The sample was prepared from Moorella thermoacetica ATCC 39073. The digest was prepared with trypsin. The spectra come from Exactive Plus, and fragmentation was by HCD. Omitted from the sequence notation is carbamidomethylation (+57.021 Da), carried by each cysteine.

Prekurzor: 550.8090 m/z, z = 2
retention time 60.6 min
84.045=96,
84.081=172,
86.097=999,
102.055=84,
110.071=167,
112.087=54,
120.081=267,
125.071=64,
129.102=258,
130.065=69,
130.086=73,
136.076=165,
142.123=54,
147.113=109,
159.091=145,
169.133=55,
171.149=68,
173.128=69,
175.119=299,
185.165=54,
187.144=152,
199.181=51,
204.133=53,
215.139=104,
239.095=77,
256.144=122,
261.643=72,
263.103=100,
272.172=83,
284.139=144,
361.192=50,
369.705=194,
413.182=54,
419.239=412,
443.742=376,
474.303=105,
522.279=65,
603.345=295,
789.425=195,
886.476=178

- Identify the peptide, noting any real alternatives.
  {"LTPWEVISR": "99%"}

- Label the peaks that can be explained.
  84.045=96 [Imm-E-H2O],
84.081=172 [?],
86.097=999 [Imm-L/I],
102.055=84 [Imm-E],
110.071=167 [?],
112.087=54 [Imm-R-NH3],
120.081=267 [?],
125.071=64 [?],
129.102=258 [?],
130.065=69 [?],
130.086=73 [?],
136.076=165 [?],
142.123=54 [?],
147.113=109 [?],
159.091=145 [Imm-W],
169.133=55 [?],
171.149=68 [?],
173.128=69 [?],
175.119=299 [y(1)],
185.165=54 [?],
187.144=152 [a(2)],
199.181=51 [?],
204.133=53 [?],
215.139=104 [b(2)],
239.095=77 [?],
256.144=122 [internal-PW-CO],
261.643=72 [?],
263.103=100 [?],
272.172=83 [?],
284.139=144 [internal-PW],
361.192=50 [?],
369.705=194 [?],
413.182=54 [internal-PWE],
419.239=412 [?],
443.742=376 [y(7)^2],
474.303=105 [y(4)],
522.279=65 [?],
603.345=295 [y(5)],
789.425=195 [y(6)],
886.476=178 [y(7)]

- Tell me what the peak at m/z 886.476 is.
  You are looking at y(7) at m/z 886.476, which corresponds to the last 7 residues (PWEVISR), charge 1+.

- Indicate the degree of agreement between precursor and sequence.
  The expected m/z is 550.8086, making the error +0.8 ppm.

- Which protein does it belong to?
  Precorrin-3 methyltransferase (Moth_1094, Q2RJI1), residues 136 to 144 (shared; other genes: 1).

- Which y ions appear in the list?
  y1, y4, y5, y6 and y7.